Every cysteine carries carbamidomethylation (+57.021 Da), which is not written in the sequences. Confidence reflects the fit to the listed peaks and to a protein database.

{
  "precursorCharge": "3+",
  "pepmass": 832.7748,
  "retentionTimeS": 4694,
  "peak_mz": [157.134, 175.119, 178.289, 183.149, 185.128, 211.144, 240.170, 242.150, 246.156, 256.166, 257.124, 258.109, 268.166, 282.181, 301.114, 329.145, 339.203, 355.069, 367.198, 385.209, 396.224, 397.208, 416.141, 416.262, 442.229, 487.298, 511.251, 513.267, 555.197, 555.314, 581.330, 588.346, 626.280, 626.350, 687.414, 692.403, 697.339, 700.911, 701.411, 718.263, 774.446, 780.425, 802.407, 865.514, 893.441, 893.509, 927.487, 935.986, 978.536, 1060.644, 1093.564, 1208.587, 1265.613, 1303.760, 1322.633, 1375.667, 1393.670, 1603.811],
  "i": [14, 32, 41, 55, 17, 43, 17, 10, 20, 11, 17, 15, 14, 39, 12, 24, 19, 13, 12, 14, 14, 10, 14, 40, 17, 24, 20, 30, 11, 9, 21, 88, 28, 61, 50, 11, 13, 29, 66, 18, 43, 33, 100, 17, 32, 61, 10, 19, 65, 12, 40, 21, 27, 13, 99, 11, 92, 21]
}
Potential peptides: {"ALAEQLPGIPIAGGDDFGSVTAGLAR": "99%"}
PTMs: none
Formula: C110H178N30O36
Error: +0.2 ppm
Backbone bonds with an ion: 20 of 25
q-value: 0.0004
Identified fragments:
175.12	y(1)
246.16	y(2)
416.26	y(4)
487.30	y(5)
588.35	y(6)
687.41	y(7)
774.45	y(8)
978.54	y(10)
1093.56	y(11)
1208.59	y(12)
1265.61	y(13)
1322.63	y(14)
1393.67	y(15)
697.34	y(15)^2
1603.81	y(17)
802.41	y(17)^2
935.99	y(20)^2
185.13	b(2)
256.17	b(3)
385.21	b(4)
513.27	b(5)
626.35	b(6)
780.43	b(8)
893.51	b(9)
1375.67	y(15)-18
367.20	b(4)-18
157.13	a(2)
865.51	a(9)
183.15	int(LP-28)
211.14	int(LP)
242.15	int(QL)
258.11	int(EQ)
268.17	int(LPG)
282.18	int(PIA)
301.11	int(AGGD)
329.15	int(AEQ)
339.20	int(QLP)
396.22	int(QLPG)
442.23	int(LAEQ)
511.25	int(PIAGGD)

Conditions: The sample was obtained from Escherichia coli. Recorded for this sample: run type: fraction series; strain: K12; material: affinity pull-down eluate from cell lysate; genotype: SPA-tagged yacL; treatment: anti-FLAG pull-down, bait YacL; extract: sulfo-SDA crosslinked tryptic peptides, peptide size exclusion fraction; fraction: SEC fraction 09. The proteins had been digested by trypsin. These spectra were measured on Orbitrap Fusion Lumos.